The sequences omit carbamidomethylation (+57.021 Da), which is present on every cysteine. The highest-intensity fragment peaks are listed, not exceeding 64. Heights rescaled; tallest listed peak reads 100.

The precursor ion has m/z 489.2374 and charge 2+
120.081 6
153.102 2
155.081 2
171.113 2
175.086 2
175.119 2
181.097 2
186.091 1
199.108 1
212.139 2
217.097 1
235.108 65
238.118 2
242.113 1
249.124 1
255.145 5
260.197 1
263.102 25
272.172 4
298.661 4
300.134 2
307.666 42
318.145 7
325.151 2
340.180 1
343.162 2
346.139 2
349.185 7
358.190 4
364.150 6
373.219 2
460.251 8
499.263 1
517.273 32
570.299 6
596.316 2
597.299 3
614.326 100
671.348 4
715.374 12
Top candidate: DFTPGSTPR
P(correct): 99%
Other contenders: none found
Formula: C42H64N12O15; Monoisotopic mass: 976.4614 Da; Intensity explained: 91%; Backbone bonds with an ion: 7 of 8; Order taken from the database: D1-F2
Peak labels:
120.081 6 imm(F)
153.102 2 unassigned
155.081 2 internal-PG
171.113 2 internal-TP-CO
175.086 2 unassigned
175.119 2 y1
181.097 2 internal-TP-H2O
186.091 1 unassigned
199.108 1 internal-TP
212.139 2 unassigned
217.097 1 unassigned
235.108 65 a2
238.118 2 unassigned
242.113 1 internal-PGS
249.124 1 internal-FT
255.145 5 y2-NH3
260.197 1 unassigned
263.102 25 b2
272.172 4 y2
298.661 4 y6-H2O(2+)
300.134 2 unassigned
307.666 42 y6(2+)
318.145 7 unassigned
325.151 2 unassigned
340.180 1 unassigned
343.162 2 internal-TPGS
346.139 2 b3-H2O
349.185 7 y7-H2O(2+)
358.190 4 y7(2+)
364.150 6 b3
373.219 2 y3
460.251 8 y4
499.263 1 y5-H2O
517.273 32 y5
570.299 6 unassigned
596.316 2 y6-H2O
597.299 3 y6-NH3
614.326 100 y6
671.348 4 unassigned
715.374 12 y7

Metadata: The sample was digested using trypsin. Acquired on Orbitrap Fusion.